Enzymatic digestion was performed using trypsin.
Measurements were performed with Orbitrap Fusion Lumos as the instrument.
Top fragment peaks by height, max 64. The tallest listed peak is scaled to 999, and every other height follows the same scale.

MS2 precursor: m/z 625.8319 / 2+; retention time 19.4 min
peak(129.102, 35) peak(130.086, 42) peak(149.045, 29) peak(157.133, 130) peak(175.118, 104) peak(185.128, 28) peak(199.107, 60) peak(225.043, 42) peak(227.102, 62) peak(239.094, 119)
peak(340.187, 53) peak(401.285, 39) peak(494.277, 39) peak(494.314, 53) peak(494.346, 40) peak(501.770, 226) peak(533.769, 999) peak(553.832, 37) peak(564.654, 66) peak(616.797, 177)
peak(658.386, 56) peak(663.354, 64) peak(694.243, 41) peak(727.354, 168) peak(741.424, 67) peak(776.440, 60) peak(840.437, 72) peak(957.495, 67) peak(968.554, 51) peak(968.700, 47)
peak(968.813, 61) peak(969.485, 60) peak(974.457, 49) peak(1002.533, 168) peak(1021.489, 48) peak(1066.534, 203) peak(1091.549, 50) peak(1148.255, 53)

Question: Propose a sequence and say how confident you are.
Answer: AIPEIYM[+15.9949]KNR
P(correct): 99%

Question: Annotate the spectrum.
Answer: a2 at 157.13, y1 at 175.12, b2 at 185.13, int(PE-CO) at 199.11, int(PE) at 227.10, int(IPE) at 340.19, y8-CH4SO++ at 501.77, y8++ at 533.77, y5-CH4SO at 663.35, y5 at 727.35, y6-CH4SO at 776.44, y6 at 840.44, y7 at 969.49, y8-CH4SO at 1002.53, y8 at 1066.53

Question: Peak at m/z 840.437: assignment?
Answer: m/z 840.437, ion y6, the last 6 residues (IYMKNR), charge 1+.

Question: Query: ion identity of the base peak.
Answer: Identity of m/z 533.769: y8++ - the last 8 residues (PEIYMKNR), charge 2+.

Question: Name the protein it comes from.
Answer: Ribosomal protein L7 (SS50377_17199, V6LF62), residues 2 to 11.